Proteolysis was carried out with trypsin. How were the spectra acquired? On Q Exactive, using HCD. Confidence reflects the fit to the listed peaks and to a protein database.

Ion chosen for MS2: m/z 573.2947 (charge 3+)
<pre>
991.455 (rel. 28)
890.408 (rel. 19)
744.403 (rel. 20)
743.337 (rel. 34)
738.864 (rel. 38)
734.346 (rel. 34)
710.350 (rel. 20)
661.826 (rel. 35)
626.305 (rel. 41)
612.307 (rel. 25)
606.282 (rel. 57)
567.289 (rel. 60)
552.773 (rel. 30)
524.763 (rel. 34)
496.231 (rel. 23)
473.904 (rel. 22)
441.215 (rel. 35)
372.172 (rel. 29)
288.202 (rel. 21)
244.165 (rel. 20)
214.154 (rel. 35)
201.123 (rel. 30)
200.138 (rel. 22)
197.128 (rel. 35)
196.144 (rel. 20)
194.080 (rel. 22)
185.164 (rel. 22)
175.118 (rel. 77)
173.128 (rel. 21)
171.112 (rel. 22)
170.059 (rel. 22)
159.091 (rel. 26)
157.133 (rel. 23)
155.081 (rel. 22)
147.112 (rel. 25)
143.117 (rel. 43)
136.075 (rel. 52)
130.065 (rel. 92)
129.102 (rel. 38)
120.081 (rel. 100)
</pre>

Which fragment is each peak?
175.118 → y1 +R
606.282 → y6
743.337 → y7 +H
372.172 → y7++
890.408 → y8 +F
991.455 → y9 +T
496.231 → y9++
552.773 → y10++ +L
626.305 → y11++ +F
661.826 → y12++ +A
710.350 → y13++ +P
473.904 → y13+++
738.864 → y14++ +G
612.307 → b12-NH3++
214.154 → a2
567.289 → precursor-H2O+++
143.117 → LG-CO internal
155.081 → GP internal
171.112 → LG internal
120.081 → imm(F)

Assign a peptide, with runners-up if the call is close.
QLGPAFLTFHGAESSR
How sure: 99%